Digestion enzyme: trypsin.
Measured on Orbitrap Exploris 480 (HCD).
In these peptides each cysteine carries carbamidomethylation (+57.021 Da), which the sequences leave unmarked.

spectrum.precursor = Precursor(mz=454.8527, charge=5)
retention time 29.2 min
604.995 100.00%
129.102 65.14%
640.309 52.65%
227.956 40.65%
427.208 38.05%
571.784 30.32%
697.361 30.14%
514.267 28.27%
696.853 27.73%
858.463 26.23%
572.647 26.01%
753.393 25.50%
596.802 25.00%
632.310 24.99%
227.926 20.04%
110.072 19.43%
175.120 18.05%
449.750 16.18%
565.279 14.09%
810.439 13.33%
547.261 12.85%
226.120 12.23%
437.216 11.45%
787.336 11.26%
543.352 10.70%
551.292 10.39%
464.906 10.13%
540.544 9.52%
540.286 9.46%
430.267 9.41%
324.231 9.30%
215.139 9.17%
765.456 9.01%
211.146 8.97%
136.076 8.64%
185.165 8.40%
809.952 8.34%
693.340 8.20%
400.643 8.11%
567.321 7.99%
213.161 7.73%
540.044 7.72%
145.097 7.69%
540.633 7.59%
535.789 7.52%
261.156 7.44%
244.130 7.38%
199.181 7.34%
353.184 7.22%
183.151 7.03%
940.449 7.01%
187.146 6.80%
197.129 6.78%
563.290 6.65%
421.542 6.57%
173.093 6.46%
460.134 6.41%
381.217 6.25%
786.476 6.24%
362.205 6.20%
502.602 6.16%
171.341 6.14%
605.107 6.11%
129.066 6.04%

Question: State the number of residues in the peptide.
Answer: Length: 19 residues.

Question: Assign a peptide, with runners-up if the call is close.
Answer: LTDKPPLLIHDEHSTRIER (99%)

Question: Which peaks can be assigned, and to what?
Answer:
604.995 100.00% [y15^3]
129.102 65.14% [n/a]
640.309 52.65% [y10^2]
227.956 40.65% [n/a]
427.208 38.05% [y10^3]
571.784 30.32% [y9^2]
697.361 30.14% [y11^2 iso1]
514.267 28.27% [y8^2]
696.853 27.73% [y11^2]
858.463 26.23% [y14^2]
572.647 26.01% [y14^3]
753.393 25.50% [y12^2]
596.802 25.00% [n/a]
632.310 24.99% [n/a]
227.926 20.04% [n/a]
110.072 19.43% [imm. H]
175.120 18.05% [y1]
449.750 16.18% [y7^2]
565.279 14.09% [n/a]
810.439 13.33% [n/a]
547.261 12.85% [n/a]
226.120 12.23% [n/a]
437.216 11.45% [n/a]
787.336 11.26% [n/a]
543.352 10.70% [n/a]
551.292 10.39% [n/a]
464.906 10.13% [y11^3]
540.544 9.52% [n/a]
540.286 9.46% [y13^3]
430.267 9.41% [n/a]
324.231 9.30% [int. PLL]
215.139 9.17% [b2]
765.456 9.01% [b7]
211.146 8.97% [int. PL]
136.076 8.64% [n/a]
185.165 8.40% [n/a]
809.952 8.34% [y13^2]
693.340 8.20% [n/a]
400.643 8.11% [n/a]
567.321 7.99% [n/a]
213.161 7.73% [n/a]
540.044 7.72% [n/a]
145.097 7.69% [n/a]
540.633 7.59% [n/a]
535.789 7.52% [n/a]
261.156 7.44% [n/a]
244.130 7.38% [int. DK]
199.181 7.34% [n/a]
353.184 7.22% [n/a]
183.151 7.03% [int. PL-28]
940.449 7.01% [n/a]
187.146 6.80% [a2]
197.129 6.78% [b2-18]
563.290 6.65% [n/a]
421.542 6.57% [n/a]
173.093 6.46% [n/a]
460.134 6.41% [n/a]
381.217 6.25% [y6^2]
786.476 6.24% [n/a]
362.205 6.20% [n/a]
502.602 6.16% [y12^3]
171.341 6.14% [n/a]
605.107 6.11% [n/a]
129.066 6.04% [n/a]

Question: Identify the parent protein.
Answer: Protein Shroom2 isoform X1 (Shroom2, A0AAX6RZ20, Heterocephalus glaber), residues 1175 to 1193.

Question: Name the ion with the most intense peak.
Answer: The ion observed at m/z 604.995 is y15^3. It represents the last 15 residues (PPLLIHDEHSTRIER), charge 3+.

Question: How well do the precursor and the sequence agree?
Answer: theoretical_mz=454.8509; error=+4.1 ppm.